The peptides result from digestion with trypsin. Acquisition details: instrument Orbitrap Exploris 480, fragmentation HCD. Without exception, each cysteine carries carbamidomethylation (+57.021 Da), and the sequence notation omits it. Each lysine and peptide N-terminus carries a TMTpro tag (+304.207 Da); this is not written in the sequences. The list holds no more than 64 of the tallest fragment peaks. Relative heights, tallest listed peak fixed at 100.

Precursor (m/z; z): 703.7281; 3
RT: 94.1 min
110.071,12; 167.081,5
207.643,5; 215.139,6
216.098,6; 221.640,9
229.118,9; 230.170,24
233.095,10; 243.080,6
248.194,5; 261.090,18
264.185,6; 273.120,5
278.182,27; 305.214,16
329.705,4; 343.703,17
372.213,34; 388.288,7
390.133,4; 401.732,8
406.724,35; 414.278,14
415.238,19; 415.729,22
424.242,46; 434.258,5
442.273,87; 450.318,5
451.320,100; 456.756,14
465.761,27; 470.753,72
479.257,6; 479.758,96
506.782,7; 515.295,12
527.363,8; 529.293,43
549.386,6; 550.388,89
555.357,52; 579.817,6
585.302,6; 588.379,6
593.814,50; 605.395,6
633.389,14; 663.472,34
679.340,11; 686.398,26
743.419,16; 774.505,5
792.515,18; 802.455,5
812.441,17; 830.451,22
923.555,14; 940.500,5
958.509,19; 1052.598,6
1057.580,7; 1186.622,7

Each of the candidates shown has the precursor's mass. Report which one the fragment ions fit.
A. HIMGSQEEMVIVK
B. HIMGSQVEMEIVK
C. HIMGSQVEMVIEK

Choice B, HIMGSQVEMEIVK.

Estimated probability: 0.99
Matched peaks: {"110.07": "immonium H", "216.10": "int. SQ", "221.64": "b1 2+", "229.12": "int. VE", "233.10": "int. EM-CO", "243.08": "int. EM-H2O", "261.09": "int. EM", "273.12": "int. GSQ", "278.18": "b2 2+", "305.21": "tag ion", "343.70": "b3 2+", "372.21": "b4 2+", "390.13": "int. EME", "406.72": "b5-H2O 2+", "414.28": "a1", "415.73": "b5 2+", "442.27": "b1", "451.32": "y1", "470.75": "b6-H2O 2+", "479.76": "b6 2+", "527.36": "a2", "529.29": "b7 2+", "550.39": "y2", "555.36": "b2", "585.30": "b8-NH3 2+", "593.81": "b8 2+", "663.47": "y3", "686.40": "b3", "743.42": "b4", "774.51": "y4-H2O", "792.52": "y4", "802.46": "a5", "812.44": "b5-H2O", "830.45": "b5", "923.56": "y5", "940.50": "b6-H2O", "958.51": "b6", "1052.60": "y6", "1057.58": "b7", "1186.62": "b8"}